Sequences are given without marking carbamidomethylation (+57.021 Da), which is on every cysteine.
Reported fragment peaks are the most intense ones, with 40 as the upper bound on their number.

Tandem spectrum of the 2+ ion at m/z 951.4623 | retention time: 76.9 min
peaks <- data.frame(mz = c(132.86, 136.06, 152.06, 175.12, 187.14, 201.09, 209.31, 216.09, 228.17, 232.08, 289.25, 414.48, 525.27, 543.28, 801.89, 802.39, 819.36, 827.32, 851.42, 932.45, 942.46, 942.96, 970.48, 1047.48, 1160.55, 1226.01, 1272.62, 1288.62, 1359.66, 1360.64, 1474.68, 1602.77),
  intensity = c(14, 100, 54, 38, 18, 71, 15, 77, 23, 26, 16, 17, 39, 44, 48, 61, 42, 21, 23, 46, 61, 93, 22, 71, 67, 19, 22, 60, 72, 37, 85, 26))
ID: EAVKDAQLDINENTADR 0.99
Mods: none; Molecular formula: C77H128N24O32; Monoisotopic mass: 1900.9126 Da; Precursor mass error: -1.4 ppm; Bonds covered: 10 of 16
Annotation: precursor-17^2+ 942.96; y13 1474.68; y12 1359.66; y9 1047.48; b2 201.09; y10 1160.55; y14^2+ isotope 802.39; precursor-18^2+ 942.46; y11 1288.62; y14^2+ 801.89; y8 932.45; b5 543.28; y7 819.36; b5-18 525.27; y1 175.12; y14 1602.77; int. VK 228.17; y15^2+ 851.42; b9 970.48

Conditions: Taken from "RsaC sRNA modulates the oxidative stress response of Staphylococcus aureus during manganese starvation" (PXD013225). Taxon: Staphylococcus aureus. Experimental condition: material: cytoplasmic proteins; method: label-free nanoLC-MS/MS. Cleaved with trypsin.